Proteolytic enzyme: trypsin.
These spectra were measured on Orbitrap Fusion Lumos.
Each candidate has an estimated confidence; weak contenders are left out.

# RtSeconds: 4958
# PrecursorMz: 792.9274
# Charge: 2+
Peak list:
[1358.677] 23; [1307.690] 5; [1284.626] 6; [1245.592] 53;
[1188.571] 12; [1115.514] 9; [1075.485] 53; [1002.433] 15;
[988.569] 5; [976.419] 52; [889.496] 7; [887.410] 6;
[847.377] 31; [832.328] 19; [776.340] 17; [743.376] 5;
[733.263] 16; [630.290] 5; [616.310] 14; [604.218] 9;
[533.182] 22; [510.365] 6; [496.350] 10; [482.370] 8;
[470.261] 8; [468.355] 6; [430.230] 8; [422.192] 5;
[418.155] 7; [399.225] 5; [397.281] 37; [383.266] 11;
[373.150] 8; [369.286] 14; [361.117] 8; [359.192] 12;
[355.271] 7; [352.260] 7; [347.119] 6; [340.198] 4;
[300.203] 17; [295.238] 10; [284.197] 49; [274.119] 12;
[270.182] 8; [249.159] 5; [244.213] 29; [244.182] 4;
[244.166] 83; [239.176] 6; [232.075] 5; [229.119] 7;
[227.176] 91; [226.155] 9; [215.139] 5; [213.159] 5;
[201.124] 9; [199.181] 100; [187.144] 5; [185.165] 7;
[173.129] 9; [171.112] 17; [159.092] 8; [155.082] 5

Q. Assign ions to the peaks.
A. 244.17 is y2; 359.19 is y3; 430.23 is y4; 616.31 is y5; 776.34 is y6; 847.38 is y7; 976.42 is y8; 1075.49 is y9; 1188.57 is y10; 1245.59 is y11; 1358.68 is y12; 227.18 is b2; 397.28 is b4; 510.37 is b5; 226.16 is y2-H2O; 199.18 is a2; 369.29 is a4; 482.37 is a5; 171.11 is internal IG; 185.17 is internal LV-CO; 201.12 is internal VE-CO; 213.16 is internal LV; 229.12 is internal VE; 232.08 is internal AC[Carbamidomethyl]; 270.18 is internal GLV; 284.20 is internal LIG; 347.12 is internal C[Carbamidomethyl]W; 361.12 is internal EAC[Carbamidomethyl]; 373.15 is internal WAD; 383.27 is internal IGLV; 399.23 is internal GLVE; 418.16 is internal AC[Carbamidomethyl]W; 533.18 is internal C[Carbamidomethyl]WAD; 159.09 is immonium W

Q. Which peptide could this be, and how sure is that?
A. LLIGLVEAC[Carbamidomethyl]WADPK
Reliability: confident
Other contenders: none in contention

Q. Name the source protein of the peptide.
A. Flavin reductase like domain-containing protein (EHI_198610, C4LWQ7), residues 139 to 152.